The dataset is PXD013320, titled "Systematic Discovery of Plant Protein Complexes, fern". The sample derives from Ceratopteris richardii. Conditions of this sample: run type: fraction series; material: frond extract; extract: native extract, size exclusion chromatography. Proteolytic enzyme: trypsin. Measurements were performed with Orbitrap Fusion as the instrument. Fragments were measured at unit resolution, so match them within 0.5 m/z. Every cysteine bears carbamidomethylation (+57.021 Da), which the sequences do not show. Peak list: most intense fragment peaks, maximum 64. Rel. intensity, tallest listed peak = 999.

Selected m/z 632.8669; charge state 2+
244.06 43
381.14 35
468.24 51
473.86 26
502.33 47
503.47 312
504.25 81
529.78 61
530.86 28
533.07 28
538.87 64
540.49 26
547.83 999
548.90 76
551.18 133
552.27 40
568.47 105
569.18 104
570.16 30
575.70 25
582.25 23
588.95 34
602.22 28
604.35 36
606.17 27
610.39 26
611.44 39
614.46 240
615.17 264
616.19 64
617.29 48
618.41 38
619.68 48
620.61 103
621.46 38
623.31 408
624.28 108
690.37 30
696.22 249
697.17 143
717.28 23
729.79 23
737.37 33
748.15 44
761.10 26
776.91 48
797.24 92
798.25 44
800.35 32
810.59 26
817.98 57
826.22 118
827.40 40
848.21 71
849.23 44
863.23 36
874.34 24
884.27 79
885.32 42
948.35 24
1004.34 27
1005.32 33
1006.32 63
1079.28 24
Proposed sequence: GLPLSTPPVIDR - firm
PTMs: none
Calculated monoisotopic mass: 1263.7187 Da
Precursor mass error: +0.4 ppm
Share of listed intensity explained: 39%
Backbone bonds with an ion: 5 of 11
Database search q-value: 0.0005
Protein's organism: Ceratopteris richardii
Neutral mass: 1263.719 Da
Stretches of unproven order: G1-L2, P3-L4, V9-R12
Peak annotations: {"381.14": "b4", "468.24": "b5", "502.33": "y4", "547.83": "y10²⁺", "551.18": "b6-H2O", "552.27": "b6-H2O M+1", "569.18": "b6", "570.16": "b6 M+1", "582.25": "y5-NH3", "696.22": "y6", "697.17": "y6 M+1", "797.24": "y7", "798.25": "y7 M+1", "884.27": "y8", "885.32": "y8 M+1"}